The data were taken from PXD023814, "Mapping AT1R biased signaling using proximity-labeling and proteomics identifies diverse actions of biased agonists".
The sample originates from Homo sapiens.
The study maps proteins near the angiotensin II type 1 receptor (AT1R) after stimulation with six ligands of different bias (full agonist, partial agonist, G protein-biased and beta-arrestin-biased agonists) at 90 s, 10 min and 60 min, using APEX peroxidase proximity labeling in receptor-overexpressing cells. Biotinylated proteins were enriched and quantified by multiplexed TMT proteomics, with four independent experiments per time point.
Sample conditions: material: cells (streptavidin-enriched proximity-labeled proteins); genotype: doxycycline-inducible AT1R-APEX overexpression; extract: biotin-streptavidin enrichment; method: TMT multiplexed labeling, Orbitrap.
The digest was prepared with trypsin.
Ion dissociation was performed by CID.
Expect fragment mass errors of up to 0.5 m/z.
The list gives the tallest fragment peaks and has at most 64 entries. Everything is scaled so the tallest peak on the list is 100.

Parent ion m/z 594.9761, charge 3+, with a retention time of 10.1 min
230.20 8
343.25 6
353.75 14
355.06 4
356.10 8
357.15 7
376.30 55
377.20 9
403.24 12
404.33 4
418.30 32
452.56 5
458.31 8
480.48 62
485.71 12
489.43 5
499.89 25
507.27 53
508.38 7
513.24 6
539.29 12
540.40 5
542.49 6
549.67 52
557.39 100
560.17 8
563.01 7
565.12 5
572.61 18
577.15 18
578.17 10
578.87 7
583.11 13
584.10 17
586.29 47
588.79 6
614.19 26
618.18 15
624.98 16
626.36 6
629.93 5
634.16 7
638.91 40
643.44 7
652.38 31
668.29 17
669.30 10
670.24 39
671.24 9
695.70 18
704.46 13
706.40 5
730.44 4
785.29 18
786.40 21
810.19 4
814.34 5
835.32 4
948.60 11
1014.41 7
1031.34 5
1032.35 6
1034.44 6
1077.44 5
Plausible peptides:
- [TMT6plex]-LHPEEYDYMK[TMT6plex] (99%)
PTMs: a TMT 6/10/11-plex tag on the N-terminus and a TMT 6/10/11-plex tag on K10
Molecular formula: C76[13C]8H125N15[15N]2O23S
Precursor mass error: +0.0 ppm
Explained intensity: 55%
Cleavages seen: 9 of 9
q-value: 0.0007
Protein match: Calumenin (CALU, O43852)
Location: 180-189
Protein's organism: Homo sapiens
Peptide ends: one end was not made by the enzyme
Fragment ions: 557.39 b7++ | 480.48 b2 | 376.30 y1 | 507.27 y2 | 638.91 b8++ | 670.24 y3 | 418.30 b5++ | 652.38 y8++ | 499.89 b6++ | 785.29 y4 | 577.15 b3 | 353.75 b4++ | 704.46 b9++ | 539.29 y6++ | 948.60 y5 | 377.20 y1 13C | 671.24 y3 13C | 508.38 y2 13C | 343.25 b1 | 1077.44 y6 | 706.40 b4 | 835.32 b5